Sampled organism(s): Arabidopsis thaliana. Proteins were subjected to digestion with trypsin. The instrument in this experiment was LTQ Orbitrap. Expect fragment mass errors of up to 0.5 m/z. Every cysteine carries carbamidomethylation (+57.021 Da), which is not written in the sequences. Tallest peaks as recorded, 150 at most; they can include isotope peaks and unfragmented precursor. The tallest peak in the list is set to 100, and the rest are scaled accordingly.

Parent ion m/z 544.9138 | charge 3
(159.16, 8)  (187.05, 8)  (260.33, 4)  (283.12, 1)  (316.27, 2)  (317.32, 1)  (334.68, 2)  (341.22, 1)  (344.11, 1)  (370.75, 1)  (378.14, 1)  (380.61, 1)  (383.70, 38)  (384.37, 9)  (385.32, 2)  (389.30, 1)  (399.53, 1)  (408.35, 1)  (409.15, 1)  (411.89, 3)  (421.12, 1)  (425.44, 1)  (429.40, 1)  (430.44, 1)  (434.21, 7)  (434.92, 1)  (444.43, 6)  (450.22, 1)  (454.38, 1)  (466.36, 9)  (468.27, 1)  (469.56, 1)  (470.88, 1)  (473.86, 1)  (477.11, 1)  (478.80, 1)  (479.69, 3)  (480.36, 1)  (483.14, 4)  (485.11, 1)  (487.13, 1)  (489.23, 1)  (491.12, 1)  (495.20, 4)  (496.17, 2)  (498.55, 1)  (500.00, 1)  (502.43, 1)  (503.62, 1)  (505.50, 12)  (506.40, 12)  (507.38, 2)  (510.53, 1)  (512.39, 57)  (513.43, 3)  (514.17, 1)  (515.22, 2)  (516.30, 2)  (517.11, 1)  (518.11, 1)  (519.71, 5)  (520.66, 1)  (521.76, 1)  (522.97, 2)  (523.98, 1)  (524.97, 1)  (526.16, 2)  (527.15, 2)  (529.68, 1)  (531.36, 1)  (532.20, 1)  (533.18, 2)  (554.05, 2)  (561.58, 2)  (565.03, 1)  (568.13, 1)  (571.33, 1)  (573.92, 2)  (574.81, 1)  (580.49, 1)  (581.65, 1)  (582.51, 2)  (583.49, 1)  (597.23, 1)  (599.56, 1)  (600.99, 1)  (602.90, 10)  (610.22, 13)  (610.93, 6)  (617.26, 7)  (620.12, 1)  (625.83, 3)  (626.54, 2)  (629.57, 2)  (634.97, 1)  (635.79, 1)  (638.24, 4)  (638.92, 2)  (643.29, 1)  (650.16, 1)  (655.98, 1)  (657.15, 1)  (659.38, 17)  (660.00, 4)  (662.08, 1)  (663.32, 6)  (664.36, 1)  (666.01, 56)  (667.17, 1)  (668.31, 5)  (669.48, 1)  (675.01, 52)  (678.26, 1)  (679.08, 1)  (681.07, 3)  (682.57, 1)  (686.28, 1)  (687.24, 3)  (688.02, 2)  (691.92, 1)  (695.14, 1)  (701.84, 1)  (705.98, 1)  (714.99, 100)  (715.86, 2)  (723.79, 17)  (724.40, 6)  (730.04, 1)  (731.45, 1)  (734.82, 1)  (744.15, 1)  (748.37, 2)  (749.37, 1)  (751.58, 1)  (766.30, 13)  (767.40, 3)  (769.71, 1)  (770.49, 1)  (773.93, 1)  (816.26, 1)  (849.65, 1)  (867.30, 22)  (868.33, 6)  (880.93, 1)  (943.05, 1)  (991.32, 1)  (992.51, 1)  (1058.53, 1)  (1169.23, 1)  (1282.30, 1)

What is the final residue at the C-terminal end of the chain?
Lysine (K).

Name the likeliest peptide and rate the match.
SVELS(+79.97)RDPS(+79.97)LEIK
Conf.: 0.99
Other candidates: n/a

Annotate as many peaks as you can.
159.16 (a2), 187.05 (b2), 260.33 (y2), 383.70 (y6^2), 512.39 (precursor-98^3), 602.90 (y9^2), 610.22 (y10-98^2), 638.24 (b11-98^2), 659.38 (y10^2), 668.31 (y6-98), 669.48 (y6-98+i), 675.01 (y11-98^2), 687.24 (b11^2), 714.99 (y11-18^2), 723.79 (y11^2), 766.30 (y6), 767.40 (y6+i), 867.30 (b7), 868.33 (b7+i)

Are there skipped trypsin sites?
1, located after R6.

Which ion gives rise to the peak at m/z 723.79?
Peak at m/z 723.79, assigned y11^2: the last 11 residues (ELSRDPSLEIK), charge 2+.

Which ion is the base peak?
Ion: y11-18^2. m/z: 714.99. Corresponds to the last 11 residues (ELSRDPSLEIK), charge 2+ after loss of water.

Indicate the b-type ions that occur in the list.
b2, b7 and b11.